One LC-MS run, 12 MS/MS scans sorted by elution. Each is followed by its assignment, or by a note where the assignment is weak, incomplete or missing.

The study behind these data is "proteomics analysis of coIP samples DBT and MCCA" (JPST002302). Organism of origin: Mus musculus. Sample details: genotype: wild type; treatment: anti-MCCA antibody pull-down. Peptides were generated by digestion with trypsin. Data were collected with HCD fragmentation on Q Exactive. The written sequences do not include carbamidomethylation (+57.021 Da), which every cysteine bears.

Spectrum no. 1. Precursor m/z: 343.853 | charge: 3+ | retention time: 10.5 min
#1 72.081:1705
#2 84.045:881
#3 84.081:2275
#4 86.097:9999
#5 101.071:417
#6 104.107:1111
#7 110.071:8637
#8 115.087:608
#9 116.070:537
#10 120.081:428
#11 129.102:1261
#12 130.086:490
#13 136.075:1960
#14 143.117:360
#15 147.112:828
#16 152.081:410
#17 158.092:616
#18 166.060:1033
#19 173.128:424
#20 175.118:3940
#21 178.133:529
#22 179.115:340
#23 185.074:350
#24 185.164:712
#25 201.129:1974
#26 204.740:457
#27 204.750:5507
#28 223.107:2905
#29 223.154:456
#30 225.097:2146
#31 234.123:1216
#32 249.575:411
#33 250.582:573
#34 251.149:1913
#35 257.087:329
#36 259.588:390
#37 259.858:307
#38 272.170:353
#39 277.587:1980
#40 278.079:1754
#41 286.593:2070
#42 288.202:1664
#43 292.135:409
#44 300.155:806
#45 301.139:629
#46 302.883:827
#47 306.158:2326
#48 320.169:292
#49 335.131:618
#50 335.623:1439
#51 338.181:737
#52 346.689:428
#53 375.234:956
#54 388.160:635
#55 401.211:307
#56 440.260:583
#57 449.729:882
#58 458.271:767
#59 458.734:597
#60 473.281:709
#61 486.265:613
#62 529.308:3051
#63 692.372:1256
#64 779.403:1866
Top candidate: LHSYAT[Dehydrated]SIR
Certainty: high
Other contenders: LHSYATS[Dehydrated]IR, very low
Same sequence; the site is what is uncertain.
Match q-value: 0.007
Measured neutral mass: 1028.537 Da
Ion assignments (top candidate): 175.118 is y1, 288.202 is y2, 375.234 is y3, 458.271 is y4, 529.308 is y5, 692.372 is y6, 346.689 is y6²⁺, 779.403 is y7, 458.734 is y8²⁺, 306.158 is y8³⁺, 251.149 is b2, 338.181 is b3, 158.092 is y1-NH3, 179.115 is y3-H2O²⁺, 440.260 is y4-H2O, 449.729 is y8-H2O²⁺, 320.169 is b3-H2O, 223.154 is a2, 225.097 is int(HS), 388.160 is int(HSY), 86.097 is imm. L/I, 110.071 is imm. H, 136.075 is imm. Y

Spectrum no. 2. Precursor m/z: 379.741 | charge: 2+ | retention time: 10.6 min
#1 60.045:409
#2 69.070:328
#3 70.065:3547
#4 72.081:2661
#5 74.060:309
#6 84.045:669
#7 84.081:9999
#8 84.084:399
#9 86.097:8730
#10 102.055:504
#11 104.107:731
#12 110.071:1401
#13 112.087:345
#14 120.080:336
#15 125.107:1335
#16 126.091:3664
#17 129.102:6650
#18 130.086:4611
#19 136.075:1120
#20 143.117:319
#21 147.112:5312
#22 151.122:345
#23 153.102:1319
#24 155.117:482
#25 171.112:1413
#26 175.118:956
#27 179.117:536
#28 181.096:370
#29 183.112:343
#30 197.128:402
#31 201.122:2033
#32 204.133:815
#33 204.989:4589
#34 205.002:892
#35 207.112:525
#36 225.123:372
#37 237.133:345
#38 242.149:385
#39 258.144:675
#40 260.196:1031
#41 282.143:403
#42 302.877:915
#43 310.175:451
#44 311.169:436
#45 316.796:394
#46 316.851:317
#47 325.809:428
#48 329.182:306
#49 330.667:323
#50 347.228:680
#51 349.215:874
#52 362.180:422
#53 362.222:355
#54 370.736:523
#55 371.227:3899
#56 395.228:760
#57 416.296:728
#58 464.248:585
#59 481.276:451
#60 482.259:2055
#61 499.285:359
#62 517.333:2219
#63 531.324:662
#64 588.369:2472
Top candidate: [Acetyl]-KAGLSLK
Certainty: high
Other contenders: nothing close
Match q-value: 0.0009
Measured neutral mass: 757.467 Da
Ion assignments: 147.112 is y1, 260.196 is y2, 347.228 is y3, 517.333 is y5, 588.369 is y6, 171.112 is b1, 242.149 is b2, 499.285 is b5, 129.102 is y1-H2O, 130.086 is y1-NH3, 225.123 is b2-NH3, 282.143 is b3-NH3, 395.228 is b4-NH3, 481.276 is b5-H2O, 482.259 is b5-NH3, 143.117 is a1, 370.736 is parent-H2O²⁺, 371.227 is parent-NH3²⁺, 258.144 is int(GLS), 329.182 is int(AGLS), 60.045 is imm. S, 84.081 is imm. K-NH3, 86.097 is imm. L/I

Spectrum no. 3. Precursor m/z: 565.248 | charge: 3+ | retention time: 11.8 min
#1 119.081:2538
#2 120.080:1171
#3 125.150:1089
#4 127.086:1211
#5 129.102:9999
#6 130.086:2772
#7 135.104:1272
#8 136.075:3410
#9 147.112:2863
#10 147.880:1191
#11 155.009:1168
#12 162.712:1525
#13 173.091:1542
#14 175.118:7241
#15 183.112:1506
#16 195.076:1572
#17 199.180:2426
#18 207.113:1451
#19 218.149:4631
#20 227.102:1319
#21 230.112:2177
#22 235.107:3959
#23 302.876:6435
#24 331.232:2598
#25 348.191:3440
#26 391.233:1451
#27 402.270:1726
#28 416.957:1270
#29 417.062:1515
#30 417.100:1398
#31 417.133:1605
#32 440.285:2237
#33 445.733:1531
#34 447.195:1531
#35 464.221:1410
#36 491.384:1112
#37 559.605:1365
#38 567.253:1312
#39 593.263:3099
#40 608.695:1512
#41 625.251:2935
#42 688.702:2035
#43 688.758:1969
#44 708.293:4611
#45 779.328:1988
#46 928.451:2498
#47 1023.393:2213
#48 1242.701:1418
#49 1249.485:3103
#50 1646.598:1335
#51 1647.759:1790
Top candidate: TQSKPEDEADEW[Dioxidation]AR
Certainty: high
Other contenders: nothing close
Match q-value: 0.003
Measured neutral mass: 1692.722 Da
Ion assignments: 175.118 is y1, 464.221 is y3, 593.263 is y4, 708.293 is y5, 779.328 is y6, 1023.393 is y8, 1249.485 is y10, 625.251 is y10²⁺, 230.112 is b2, 447.195 is y3-NH3

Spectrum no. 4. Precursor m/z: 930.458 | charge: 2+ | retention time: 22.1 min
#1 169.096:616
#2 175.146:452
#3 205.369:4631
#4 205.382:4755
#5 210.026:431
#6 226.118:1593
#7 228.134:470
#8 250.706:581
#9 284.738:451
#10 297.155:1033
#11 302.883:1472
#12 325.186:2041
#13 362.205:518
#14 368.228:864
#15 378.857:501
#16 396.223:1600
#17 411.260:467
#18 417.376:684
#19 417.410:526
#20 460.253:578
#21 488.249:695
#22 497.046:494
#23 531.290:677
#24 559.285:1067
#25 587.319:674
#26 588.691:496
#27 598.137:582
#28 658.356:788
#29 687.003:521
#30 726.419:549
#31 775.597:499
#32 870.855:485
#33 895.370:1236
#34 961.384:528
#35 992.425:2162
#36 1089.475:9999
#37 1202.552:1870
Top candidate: APQVYVLPPP[Oxidation]EEEM[Oxidation]TK
Certainty: moderate
Other contenders: nothing close
Measured neutral mass: 1858.901 Da
Ion assignments: 895.370 is y7, 992.425 is y8, 1089.475 is y9, 1202.552 is y10, 169.096 is b2, 297.155 is b3, 396.223 is b4, 559.285 is b5, 658.356 is b6, 368.228 is a4, 531.290 is a5, 226.118 is int(PQ), 228.134 is int(QV), 325.186 is int(PQV), 362.205 is int(VYV), 488.249 is int(PQVY), 587.319 is int(PQVYV)

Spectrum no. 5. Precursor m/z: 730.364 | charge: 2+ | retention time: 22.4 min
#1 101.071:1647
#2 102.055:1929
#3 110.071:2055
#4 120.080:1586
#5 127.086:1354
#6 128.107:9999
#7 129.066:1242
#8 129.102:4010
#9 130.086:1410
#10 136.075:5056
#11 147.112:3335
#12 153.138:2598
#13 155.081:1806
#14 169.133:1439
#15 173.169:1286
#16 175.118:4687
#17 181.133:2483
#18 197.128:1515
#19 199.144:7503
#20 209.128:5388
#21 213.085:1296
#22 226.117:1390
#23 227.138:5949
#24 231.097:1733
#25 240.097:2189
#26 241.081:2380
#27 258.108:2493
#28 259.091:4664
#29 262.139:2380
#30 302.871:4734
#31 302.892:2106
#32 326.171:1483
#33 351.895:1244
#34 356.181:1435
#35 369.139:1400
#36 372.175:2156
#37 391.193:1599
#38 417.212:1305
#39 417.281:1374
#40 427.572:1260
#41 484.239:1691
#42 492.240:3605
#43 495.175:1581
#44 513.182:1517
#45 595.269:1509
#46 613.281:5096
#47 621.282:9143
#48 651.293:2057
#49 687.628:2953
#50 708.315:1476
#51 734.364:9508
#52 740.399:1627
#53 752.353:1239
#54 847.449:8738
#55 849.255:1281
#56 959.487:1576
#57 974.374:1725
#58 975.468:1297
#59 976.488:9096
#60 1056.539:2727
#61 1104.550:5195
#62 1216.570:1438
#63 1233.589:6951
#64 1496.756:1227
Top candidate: [Acetyl]-LAEQELIETSER
Certainty: high
Other contenders: nothing close
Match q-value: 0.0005
Measured neutral mass: 1458.713 Da
Ion assignments: 175.118 is y1, 391.193 is y3, 492.240 is y4, 621.282 is y5, 734.364 is y6, 847.449 is y7, 976.488 is y8, 1104.550 is y9, 1233.589 is y10, 227.138 is b2, 356.181 is b3, 484.239 is b4, 613.281 is b5, 1216.570 is y10-NH3, 209.128 is b2-H2O, 595.269 is b5-H2O, 128.107 is a1, 199.144 is a2, 213.085 is int(ET-H2O), 231.097 is int(ET), 240.097 is int(EQ-H2O), 258.108 is int(EQ), 101.071 is imm. Q, 102.055 is imm. E

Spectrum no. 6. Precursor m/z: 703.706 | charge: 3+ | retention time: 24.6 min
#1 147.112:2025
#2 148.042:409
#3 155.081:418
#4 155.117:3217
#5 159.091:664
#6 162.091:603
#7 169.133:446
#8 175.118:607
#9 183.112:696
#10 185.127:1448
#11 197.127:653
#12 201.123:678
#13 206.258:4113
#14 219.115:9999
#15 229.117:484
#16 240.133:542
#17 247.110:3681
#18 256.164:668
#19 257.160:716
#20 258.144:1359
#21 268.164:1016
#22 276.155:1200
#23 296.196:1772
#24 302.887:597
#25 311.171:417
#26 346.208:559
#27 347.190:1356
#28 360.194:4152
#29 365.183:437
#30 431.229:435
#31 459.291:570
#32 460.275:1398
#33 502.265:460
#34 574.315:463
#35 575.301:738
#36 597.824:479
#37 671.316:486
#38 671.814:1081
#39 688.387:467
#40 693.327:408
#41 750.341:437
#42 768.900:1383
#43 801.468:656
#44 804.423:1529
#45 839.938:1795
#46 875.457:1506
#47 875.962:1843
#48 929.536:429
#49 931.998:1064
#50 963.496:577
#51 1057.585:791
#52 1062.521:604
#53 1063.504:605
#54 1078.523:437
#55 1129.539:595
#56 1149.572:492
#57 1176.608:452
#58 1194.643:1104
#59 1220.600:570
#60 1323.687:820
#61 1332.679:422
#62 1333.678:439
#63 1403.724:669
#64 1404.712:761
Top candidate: M[Oxidation]VLAAAGGVEHQQLLDLAQ[Deamidated]K
Certainty: very high
Other contenders: nothing close
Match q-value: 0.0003
Measured neutral mass: 2108.096 Da
Ion assignments: 147.112 is y1, 276.155 is y2, 347.190 is y3, 460.275 is y4, 575.301 is y5, 688.387 is y6, 801.468 is y7, 1057.585 is y9, 1194.643 is y10, 597.824 is y10²⁺, 1323.687 is y11, 768.900 is y14²⁺, 804.423 is y15²⁺, 839.938 is y16²⁺, 875.457 is y17²⁺, 931.998 is y18²⁺, 247.110 is b2, 360.194 is b3, 431.229 is b4, 502.265 is b5, 258.144 is y2-H2O, 183.112 is b2-CH4SO, 296.196 is b3-CH4SO, 219.115 is a2, 185.127 is int(LA), 201.123 is int(VE-CO), 229.117 is int(VE), 256.164 is int(LAA), 875.962 is y17²⁺ iso1

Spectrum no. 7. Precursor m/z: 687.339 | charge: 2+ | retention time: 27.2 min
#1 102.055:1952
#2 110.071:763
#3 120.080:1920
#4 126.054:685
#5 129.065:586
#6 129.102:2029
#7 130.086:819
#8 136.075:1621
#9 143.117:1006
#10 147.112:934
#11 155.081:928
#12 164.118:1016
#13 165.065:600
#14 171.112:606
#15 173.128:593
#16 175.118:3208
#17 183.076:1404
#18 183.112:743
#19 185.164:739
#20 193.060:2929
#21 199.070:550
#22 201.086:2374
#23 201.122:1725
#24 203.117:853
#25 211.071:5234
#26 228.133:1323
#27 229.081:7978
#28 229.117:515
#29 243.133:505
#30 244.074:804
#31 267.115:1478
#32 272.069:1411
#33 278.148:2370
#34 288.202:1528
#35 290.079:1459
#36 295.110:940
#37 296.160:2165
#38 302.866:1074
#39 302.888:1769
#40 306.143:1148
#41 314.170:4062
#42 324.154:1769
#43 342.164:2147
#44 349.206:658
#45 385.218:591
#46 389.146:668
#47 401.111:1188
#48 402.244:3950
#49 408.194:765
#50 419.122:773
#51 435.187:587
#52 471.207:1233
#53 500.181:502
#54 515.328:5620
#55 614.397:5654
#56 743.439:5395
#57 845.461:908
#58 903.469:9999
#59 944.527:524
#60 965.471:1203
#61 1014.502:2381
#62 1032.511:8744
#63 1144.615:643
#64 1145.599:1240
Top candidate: [Acetyl]-EGIECEVINLR
Certainty: high
Other contenders: nothing close
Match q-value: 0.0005
Measured neutral mass: 1372.663 Da
Ion assignments: 175.118 is y1, 288.202 is y2, 402.244 is y3, 515.328 is y4, 614.397 is y5, 743.439 is y6, 903.469 is y7, 1032.511 is y8, 1145.599 is y9, 229.081 is b2, 342.164 is b3, 471.207 is b4, 385.218 is y3-NH3, 1014.502 is y8-H2O, 211.071 is b2-H2O, 324.154 is b3-H2O, 201.086 is a2, 314.170 is a3, 143.117 is int(GI-CO), 171.112 is int(GI), 201.122 is int(EV-CO), 228.133 is int(IN), 229.117 is int(EV), 243.133 is int(IE), 272.069 is int(EC-H2O), 290.079 is int(EC), 389.146 is int(CEV), 401.111 is int(ECE-H2O), 419.122 is int(ECE), 102.055 is imm. E

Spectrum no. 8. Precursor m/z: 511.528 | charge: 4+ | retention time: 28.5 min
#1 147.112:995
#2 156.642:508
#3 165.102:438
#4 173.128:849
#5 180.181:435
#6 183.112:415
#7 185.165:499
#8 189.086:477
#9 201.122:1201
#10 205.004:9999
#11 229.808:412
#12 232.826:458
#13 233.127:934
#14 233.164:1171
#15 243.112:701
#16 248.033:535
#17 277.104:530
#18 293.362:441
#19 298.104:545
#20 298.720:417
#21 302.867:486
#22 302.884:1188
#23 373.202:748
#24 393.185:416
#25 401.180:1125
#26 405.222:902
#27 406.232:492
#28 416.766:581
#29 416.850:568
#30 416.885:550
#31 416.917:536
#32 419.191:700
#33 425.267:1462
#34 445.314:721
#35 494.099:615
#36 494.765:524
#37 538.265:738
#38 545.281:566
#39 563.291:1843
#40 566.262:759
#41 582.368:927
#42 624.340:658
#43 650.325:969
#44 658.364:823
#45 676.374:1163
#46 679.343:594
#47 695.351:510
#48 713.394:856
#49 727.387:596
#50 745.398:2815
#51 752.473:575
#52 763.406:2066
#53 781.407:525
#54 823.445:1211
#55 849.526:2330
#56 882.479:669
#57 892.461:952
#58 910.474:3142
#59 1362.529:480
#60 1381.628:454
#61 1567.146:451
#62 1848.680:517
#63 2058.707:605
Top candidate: [Acetyl]-AFTGFIVEADTPGIHIGKK
Certainty: low
Other contenders: nothing close
Measured neutral mass: 2042.083 Da
Ion assignments: 147.112 is y1, 445.314 is y4, 582.368 is y5, 752.473 is y7, 849.526 is y8, 425.267 is y8²⁺, 419.191 is b4, 566.262 is b5, 679.343 is b6, 624.340 is y12-H2O²⁺, 243.112 is b2-H2O, 401.180 is b4-H2O, 233.127 is a2, 538.265 is a5, 405.222 is int(PGIH)

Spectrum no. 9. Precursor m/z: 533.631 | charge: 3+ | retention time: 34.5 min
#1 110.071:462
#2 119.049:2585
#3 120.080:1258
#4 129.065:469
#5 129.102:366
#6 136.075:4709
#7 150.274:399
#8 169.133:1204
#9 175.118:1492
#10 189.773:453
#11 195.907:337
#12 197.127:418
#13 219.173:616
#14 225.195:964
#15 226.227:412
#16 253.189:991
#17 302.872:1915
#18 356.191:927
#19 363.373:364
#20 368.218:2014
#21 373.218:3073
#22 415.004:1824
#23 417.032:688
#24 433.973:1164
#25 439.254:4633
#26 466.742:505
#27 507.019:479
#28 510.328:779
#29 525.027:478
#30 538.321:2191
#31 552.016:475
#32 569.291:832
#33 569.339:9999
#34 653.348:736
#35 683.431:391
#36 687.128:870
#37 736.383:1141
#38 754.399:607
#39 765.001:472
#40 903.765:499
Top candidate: [Delta:H(2)C(2)]-LLDAVDTYIPVPTR
Certainty: high
Other contenders: nothing close
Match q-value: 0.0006
Measured neutral mass: 1597.871 Da
Ion assignments: 175.118 is y1, 373.218 is y3, 569.339 is y5, 253.189 is b2, 368.218 is b3, 439.254 is b4, 538.321 is b5, 653.348 is b6, 754.399 is b7, 356.191 is y3-NH3, 736.383 is b7-H2O, 225.195 is a2, 510.328 is a5, 169.133 is int(PV-CO), 197.127 is int(PV), 136.075 is imm. Y

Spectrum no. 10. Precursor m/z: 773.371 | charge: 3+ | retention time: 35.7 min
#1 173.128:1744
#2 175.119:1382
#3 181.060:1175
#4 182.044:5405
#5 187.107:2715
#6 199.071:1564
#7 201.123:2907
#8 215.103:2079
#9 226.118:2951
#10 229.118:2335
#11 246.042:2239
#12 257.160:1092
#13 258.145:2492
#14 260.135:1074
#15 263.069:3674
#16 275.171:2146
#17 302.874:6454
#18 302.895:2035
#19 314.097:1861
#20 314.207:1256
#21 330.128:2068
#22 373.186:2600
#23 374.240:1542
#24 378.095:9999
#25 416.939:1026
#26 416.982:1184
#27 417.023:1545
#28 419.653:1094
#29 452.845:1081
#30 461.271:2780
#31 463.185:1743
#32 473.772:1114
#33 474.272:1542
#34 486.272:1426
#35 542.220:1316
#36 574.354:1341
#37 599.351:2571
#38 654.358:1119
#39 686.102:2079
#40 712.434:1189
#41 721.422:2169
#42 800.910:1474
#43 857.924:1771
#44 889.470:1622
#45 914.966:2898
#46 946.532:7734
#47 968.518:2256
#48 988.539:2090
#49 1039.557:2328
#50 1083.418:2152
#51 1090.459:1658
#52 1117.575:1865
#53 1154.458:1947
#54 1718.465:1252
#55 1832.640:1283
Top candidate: DM[Oxidation]DLIDVNEAFAPQFLSVQK and a sodium ion in place of a proton (+21.982 Da), position not fixed by the fragments
Certainty: high
Other contenders: nothing close
Measured neutral mass: 2317.091 Da
Ion assignments: 275.171 is y2, 374.240 is y3, 461.271 is y4, 574.354 is y5, 721.422 is y6, 946.532 is y8, 473.772 is y8²⁺, 857.924 is y15²⁺, 263.069 is b2, 378.095 is b3, 1083.418 is b9, 1154.458 is b10, 257.160 is y2-H2O, 258.145 is y2-NH3, 199.071 is b2-CH4SO, 314.097 is b3-CH4SO, 1090.459 is b10-CH4SO, 373.186 is int(PQF), 486.272 is int(PQFL)

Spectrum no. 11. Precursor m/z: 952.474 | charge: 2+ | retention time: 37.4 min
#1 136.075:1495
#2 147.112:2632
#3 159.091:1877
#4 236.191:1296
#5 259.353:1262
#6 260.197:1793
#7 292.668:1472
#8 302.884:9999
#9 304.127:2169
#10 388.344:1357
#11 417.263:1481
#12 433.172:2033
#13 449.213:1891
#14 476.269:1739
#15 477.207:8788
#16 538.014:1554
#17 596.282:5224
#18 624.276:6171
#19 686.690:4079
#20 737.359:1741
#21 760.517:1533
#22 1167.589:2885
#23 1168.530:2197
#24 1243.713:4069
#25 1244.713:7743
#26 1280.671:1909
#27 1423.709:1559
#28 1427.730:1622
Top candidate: LN[Ammonia-loss]EHFLNTTDFLDTIK
Certainty: very low
Other contenders: nothing close
Measured neutral mass: 1902.933 Da
Ion assignments: 147.112 is y1, 260.197 is y2, 476.269 is y4, 1167.589 is y10, 1280.671 is y11, 1427.730 is y12, 477.207 is b4, 624.276 is b5, 737.359 is b6, 1168.530 is b10, 449.213 is a4, 596.282 is a5

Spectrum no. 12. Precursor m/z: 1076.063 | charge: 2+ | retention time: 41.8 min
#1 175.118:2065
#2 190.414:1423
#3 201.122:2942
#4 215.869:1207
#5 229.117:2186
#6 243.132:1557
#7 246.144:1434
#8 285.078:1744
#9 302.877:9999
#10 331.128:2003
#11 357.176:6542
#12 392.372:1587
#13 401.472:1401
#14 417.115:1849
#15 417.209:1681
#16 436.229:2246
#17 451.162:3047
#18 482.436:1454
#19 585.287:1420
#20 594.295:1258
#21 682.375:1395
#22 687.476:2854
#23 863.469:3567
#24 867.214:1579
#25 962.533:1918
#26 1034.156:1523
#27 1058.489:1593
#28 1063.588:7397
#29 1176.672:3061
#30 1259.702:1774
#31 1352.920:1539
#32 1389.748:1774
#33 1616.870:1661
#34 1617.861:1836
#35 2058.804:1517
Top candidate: DIQLDLEM[Oxidation]ITVNTVINFR selected as M+1
Certainty: very high
Other contenders: nothing close
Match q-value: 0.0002
Measured neutral mass: 2150.111 Da (M+1 peak)
Ion assignments: 175.118 is y1, 436.229 is y3, 863.469 is y7, 962.533 is y8, 1063.588 is y9, 1176.672 is y10, 229.117 is b2, 357.176 is b3, 585.287 is b5, 1259.702 is y11-CH4SO, 1616.870 is y14-CH4SO, 201.122 is a2, 1617.861 is y14-CH4SO iso1